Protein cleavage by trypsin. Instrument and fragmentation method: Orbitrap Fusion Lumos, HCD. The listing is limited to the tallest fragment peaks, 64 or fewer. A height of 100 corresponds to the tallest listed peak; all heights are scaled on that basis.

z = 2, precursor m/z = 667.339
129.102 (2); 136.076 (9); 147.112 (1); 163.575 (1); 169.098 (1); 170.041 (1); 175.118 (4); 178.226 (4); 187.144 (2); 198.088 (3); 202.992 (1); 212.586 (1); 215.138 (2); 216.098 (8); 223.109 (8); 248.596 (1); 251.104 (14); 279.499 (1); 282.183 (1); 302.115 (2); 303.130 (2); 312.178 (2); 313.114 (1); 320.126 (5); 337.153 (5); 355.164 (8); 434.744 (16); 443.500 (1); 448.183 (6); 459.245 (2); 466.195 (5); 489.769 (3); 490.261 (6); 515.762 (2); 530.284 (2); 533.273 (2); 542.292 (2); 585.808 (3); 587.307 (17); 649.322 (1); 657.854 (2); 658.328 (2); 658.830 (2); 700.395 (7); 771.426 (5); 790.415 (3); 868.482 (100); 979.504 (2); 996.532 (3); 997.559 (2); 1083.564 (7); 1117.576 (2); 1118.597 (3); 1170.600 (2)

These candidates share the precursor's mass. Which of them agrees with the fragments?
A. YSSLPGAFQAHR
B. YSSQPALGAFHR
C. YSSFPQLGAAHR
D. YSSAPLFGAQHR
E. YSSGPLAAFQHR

B
Counting the matched b and y ions gives 8 for A, 16 for B, 8 for C, 8 for D and 9 for E.

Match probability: 99%
Fragment ions:
  175.118 y1+ +R
  312.178 y2+ +H
  459.245 y3+ +F
  530.284 y4+ +A
  587.307 y5+ +G
  700.395 y6+ +L
  771.426 y7+ +A
  868.482 y8+ +P
  434.744 y8++
  996.532 y9+ +Q
  1083.564 y10+ +S
  542.292 y10++
  1170.600 y11+ +S
  585.808 y11++
  251.104 b2+ +YS
  466.195 b4+ +SQ
  979.504 y9-NH3+
  490.261 y9-NH3++
  320.126 b3-H2O+
  448.183 b4-H2O+
  223.109 a2+
  658.328 precursor-H2O++
  658.830 precursor-NH3++
  169.098 int(PA)
  198.088 int(SQ-H2O)
  216.098 int(SQ)
  282.183 int(PAL)
  303.130 int(SSQ)
  136.076 Y immonium